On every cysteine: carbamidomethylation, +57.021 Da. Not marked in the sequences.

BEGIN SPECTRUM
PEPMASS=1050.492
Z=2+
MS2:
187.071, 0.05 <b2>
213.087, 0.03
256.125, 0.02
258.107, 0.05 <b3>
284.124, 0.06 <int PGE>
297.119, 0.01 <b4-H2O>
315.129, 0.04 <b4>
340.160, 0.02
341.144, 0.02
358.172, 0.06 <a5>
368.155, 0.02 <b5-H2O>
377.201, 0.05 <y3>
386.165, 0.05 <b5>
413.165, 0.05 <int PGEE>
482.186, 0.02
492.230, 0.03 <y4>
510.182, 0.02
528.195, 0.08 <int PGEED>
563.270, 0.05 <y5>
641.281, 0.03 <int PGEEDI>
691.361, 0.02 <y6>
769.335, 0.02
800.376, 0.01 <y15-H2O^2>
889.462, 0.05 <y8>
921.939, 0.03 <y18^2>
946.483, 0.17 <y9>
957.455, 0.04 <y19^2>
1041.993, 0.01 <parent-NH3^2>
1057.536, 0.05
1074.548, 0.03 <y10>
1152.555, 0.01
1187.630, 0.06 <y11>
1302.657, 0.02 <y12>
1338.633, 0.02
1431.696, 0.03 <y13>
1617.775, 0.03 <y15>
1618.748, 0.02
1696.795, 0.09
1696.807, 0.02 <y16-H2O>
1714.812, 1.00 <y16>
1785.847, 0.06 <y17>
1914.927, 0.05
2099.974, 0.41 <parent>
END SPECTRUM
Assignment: GEAGAPGEEDIQGPTKADTEK
Confidence: firm, 99%
Explained intensity: 87% | Cleavages seen: 15 of 20 | Protein match: Secretogranin-1 (CHGB, P05060) | Position in protein: 102-122 | Taxon: Homo sapiens | Neutral mass: 2098.969 Da

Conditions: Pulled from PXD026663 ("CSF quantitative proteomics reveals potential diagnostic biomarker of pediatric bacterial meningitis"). Sample organism: Homo sapiens. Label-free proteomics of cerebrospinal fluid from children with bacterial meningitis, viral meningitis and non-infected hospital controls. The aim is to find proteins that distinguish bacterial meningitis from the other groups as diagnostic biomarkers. CSF 50 ul, RapigestSF denaturation, DTT reduction, IAM alkylation, overnight trypsin digestion, desalting; nanoLC (EASY-nLC 1000) Q Exactive Plus, 120 min gradient, DDA HCD. The sample: material: cerebrospinal fluid. The proteins had been digested by trypsin. Fragment peaks have been charge-reduced to 1+ wherever their charge could be determined.